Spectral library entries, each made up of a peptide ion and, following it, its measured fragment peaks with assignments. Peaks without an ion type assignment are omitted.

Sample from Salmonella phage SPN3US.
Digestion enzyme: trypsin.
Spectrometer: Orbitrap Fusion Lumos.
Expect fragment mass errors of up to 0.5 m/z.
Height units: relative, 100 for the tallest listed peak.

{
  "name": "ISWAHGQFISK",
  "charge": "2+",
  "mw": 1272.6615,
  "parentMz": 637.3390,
  "productMz": [110.11, 120.20, 129.12, 147.14, 159.16, 173.12, 201.10, 234.11, 369.19, 408.72, 444.24, 628.36, 679.31, 780.27, 816.38, 887.39, 927.42],
  "relInt": [36, 28, 100, 30, 53, 16, 15, 44, 17, 28, 13, 19, 28, 13, 36, 20, 21],
  "label": ["imm. H", "imm. F", "y1-H2O", "y1", "imm. W", "a2", "b2", "y2", "b3-H2O", "y7^2", "y8^2", "precursor-H2O^2", "y6", "b7", "y7", "y8", "b8"]
}
Probability correct: 99%

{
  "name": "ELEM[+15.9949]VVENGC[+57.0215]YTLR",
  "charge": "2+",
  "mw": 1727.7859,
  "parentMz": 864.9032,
  "productMz": [175.13, 215.16, 225.11, 243.21, 288.21, 354.12, 355.18, 372.16, 389.16, 501.31, 502.32, 552.24, 600.25, 618.30, 769.40, 855.77, 883.44, 1012.41, 1111.51, 1112.51, 1210.64],
  "relInt": [37, 40, 16, 24, 24, 68, 17, 27, 19, 86, 18, 17, 19, 26, 37, 43, 63, 76, 100, 19, 23],
  "label": ["y1", "a2", "b2-H2O", "b2", "y2", "b3-H2O", "b3-H2O M+1", "b3", "y3", "b4-H2O", "b4-H2O M+1", "y4", "b5-H2O", "b5", "y6", "precursor-H2O^2", "y7", "y8", "y9", "y9 M+1", "y10"]
}
Probability correct: 99%

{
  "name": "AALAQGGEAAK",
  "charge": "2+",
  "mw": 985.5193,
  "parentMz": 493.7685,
  "productMz": [115.16, 129.12, 143.11, 147.12, 200.11, 218.20, 256.12, 289.18, 299.24, 327.27, 330.59, 366.18, 401.24, 484.93, 514.30, 532.26, 533.33, 642.35, 660.32, 731.38, 732.26, 741.34, 840.41, 844.44],
  "relInt": [21, 10, 32, 24, 9, 12, 57, 14, 9, 18, 12, 10, 6, 21, 5, 73, 5, 13, 55, 100, 8, 7, 8, 26],
  "label": ["a2", "y1-H2O", "b2", "y1", "y2-H2O", "y2", "b3", "y3", "a4", "b4", "y7^2", "y8^2", "y4-NH3", "precursor-H2O^2", "y6-H2O", "y6", "y6 M+1", "y7-H2O", "y7", "y8", "y8 M+1", "a9", "b10", "y9"]
}
Probability correct: 99%

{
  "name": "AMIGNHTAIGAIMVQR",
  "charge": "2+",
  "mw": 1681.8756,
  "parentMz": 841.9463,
  "productMz": [110.13, 175.08, 203.03, 285.15, 286.14, 288.19, 303.17, 316.24, 402.21, 533.28, 589.87, 596.30, 624.28, 646.35, 707.28, 708.29, 717.33, 725.23, 774.36, 775.25, 778.34, 796.45, 833.07, 887.46, 958.45, 959.38, 1059.52, 1060.51, 1196.57, 1367.65],
  "relInt": [56, 82, 34, 12, 19, 13, 17, 15, 11, 23, 30, 20, 21, 24, 13, 13, 13, 16, 88, 16, 12, 15, 44, 54, 100, 15, 86, 14, 22, 14],
  "label": ["imm. H", "y1 or a2", "b2", "y2-H2O", "y2-NH3", "a3", "y2", "b3", "y3", "y4", "y11-H2O^2", "a6", "b6", "y5", "b7-H2O", "b7-NH3", "y6", "b7", "y7", "y7 M+1", "b8-H2O", "b8", "precursor-H2O^2", "y8", "y9", "y9 M+1", "y10", "y10 M+1", "y11", "y13"]
}
Probability correct: 99%